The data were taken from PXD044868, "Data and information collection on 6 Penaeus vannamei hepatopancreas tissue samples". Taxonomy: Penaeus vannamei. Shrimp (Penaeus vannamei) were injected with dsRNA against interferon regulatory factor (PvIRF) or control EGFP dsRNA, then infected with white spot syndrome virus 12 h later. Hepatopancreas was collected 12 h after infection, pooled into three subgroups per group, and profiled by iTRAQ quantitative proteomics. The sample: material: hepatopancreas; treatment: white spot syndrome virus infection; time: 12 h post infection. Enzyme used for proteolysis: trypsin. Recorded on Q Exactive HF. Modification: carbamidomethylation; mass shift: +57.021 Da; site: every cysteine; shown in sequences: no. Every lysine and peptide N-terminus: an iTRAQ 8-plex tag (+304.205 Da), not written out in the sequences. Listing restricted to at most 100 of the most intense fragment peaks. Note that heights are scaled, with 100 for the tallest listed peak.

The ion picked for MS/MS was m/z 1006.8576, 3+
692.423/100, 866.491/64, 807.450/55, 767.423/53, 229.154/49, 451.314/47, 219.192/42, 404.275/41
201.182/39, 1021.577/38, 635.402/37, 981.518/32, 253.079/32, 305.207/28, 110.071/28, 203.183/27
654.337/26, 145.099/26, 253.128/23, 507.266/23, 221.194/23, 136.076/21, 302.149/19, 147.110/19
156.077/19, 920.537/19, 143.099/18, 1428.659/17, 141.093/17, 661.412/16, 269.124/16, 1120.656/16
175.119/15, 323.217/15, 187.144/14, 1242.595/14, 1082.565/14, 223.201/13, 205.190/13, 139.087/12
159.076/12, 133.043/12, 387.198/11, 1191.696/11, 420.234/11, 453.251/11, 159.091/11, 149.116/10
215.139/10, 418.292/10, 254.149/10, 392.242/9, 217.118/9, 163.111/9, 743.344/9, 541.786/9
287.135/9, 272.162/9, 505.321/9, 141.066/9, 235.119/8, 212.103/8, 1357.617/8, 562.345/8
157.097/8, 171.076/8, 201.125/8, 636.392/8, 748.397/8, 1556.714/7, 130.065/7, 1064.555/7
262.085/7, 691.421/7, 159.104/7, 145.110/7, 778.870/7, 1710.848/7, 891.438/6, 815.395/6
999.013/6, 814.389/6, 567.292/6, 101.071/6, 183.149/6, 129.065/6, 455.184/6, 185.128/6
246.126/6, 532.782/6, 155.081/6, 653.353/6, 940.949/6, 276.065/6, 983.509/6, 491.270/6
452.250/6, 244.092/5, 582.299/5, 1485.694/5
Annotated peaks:
y1	451.314
y3	635.402
y4	692.423
y5	807.450
y6	920.537
y7	1021.577
y8	1120.656
y9	1191.696
b1	392.242
b2	507.266
b3	654.337
b4	767.423
b5	866.491
b6	981.518
b7	1082.565
b8	1242.595
b9	1357.617
b10	1428.659
b11	1485.694
b12	1556.714
y6-NH3^2	452.250
b7-H2O	1064.555
int. N[Deamidated]AG	244.092
int. GTL-H2O	254.149
int. GTL	272.162
int. GAGT	287.135
immonium C(cam)	133.043
Candidate: SDFIVDTCN[Deamidated]AGAGTLAVTIDGPSK
Posterior probability: 0.99
Modifications: deamidation on N9
Elemental formula: C116[13C]14H212N32[15N]2O45S
Precursor mass error: +1.1 ppm
Share of listed intensity explained: 41%
Bonds covered: 20 of 23
Source protein: Putative filamin-A isoform X4 (C7M84_021889, A0A3R7Q393)
Residues: 723-746
Species: Penaeus vannamei